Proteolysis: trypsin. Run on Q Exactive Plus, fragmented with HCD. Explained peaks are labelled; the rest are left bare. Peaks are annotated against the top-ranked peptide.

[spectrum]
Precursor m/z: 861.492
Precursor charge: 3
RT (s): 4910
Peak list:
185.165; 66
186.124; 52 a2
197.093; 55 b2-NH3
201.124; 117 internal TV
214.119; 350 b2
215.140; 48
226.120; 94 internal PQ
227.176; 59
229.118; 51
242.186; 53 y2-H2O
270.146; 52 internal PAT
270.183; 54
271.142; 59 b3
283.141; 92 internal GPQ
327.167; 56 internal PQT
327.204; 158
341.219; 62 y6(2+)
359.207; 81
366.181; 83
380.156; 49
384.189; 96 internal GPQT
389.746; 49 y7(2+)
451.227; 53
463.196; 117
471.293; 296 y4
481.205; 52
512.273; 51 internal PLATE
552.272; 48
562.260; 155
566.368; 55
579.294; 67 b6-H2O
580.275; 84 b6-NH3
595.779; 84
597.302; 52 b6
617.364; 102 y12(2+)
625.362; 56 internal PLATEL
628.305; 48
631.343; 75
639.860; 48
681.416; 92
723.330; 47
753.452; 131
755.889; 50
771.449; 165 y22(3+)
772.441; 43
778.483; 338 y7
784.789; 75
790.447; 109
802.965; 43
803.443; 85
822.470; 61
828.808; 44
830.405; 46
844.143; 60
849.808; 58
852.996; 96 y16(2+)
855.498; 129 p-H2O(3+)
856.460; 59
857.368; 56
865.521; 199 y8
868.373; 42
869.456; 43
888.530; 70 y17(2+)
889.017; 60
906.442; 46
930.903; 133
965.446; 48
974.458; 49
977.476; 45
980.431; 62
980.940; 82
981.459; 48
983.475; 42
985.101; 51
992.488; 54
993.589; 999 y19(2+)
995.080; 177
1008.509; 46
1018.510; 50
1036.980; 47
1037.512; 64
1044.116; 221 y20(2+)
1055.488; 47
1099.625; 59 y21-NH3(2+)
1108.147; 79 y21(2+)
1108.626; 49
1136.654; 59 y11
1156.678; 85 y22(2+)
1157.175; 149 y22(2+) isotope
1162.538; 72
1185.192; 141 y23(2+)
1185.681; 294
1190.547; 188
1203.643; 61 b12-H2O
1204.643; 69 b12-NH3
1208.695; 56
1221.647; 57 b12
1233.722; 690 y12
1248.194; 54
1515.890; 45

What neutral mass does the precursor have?
Multiplying (m/z − 1.00728) by 3 gives a neutral mass of 2581.454 Da.

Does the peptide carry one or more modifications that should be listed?
Negative.

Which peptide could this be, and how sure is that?
VNGPQTPLATELKPATVSPPIPNIK
Match confidence: almost certain